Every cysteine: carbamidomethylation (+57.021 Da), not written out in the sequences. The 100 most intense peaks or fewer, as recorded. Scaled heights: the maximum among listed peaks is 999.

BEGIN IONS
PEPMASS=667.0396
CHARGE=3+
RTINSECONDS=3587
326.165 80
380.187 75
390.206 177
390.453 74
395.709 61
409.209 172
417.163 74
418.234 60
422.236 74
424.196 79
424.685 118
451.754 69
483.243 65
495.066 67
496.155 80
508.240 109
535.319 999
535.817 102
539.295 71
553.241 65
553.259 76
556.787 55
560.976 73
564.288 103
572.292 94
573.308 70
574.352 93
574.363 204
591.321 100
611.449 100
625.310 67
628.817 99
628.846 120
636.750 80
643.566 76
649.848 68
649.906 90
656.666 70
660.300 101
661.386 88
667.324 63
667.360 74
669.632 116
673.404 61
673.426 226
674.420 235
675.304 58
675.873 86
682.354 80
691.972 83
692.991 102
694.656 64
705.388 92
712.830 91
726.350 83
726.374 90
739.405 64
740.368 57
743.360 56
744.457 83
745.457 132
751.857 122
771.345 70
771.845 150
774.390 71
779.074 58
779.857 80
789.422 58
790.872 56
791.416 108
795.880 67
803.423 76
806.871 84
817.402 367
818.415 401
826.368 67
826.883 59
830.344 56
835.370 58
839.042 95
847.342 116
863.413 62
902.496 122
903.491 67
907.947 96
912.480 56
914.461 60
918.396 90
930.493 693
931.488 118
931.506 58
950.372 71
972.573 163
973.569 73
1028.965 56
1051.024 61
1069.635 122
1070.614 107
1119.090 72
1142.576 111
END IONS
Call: SFDKLPEIPDLAVVAVSAK (90%)
Modifications: none
Formula: C92H151N21O28
Monoisotopic mass: 1998.1037 Da
Backbone bonds with an ion: 8 of 18
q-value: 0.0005
Protein: Acetate--CoA ligase [ADP-forming] II subunit alpha (NEF87_004163, A0ABY6HWH2)
Location: 67-85
Species: Candidatus Lokiarchaeum
Residues the ladder does not order: S1-L5, P6-E7, V14-K19
What each peak is: [(409.209, "b7(2+)"), (535.319, "y11(2+)"), (535.817, "y11(2+)+i"), (573.308, "b5-H2O"), (574.352, "y6"), (591.321, "b5"), (673.426, "y7"), (744.457, "y8"), (789.422, "b15-H2O(2+)"), (817.402, "b7"), (902.496, "a8"), (912.480, "b8-H2O"), (930.493, "b8"), (972.573, "y10"), (973.569, "y10+i"), (1069.635, "y11"), (1142.576, "b10")]

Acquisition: The sample was taken from Candidatus Lokiarchaeum ossiferum. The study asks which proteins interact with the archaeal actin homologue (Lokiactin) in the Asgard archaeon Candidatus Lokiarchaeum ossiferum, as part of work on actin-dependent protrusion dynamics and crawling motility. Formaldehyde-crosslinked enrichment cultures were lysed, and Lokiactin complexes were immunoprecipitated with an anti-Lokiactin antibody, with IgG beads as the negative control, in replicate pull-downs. Conditions of this sample: material: formaldehyde-crosslinked cell lysate; treatment: IgG beads (control); extract: immunoprecipitation, on-bead digest. Peptides were generated by digestion with trypsin. Measurements were performed with timsTOF HT as the instrument.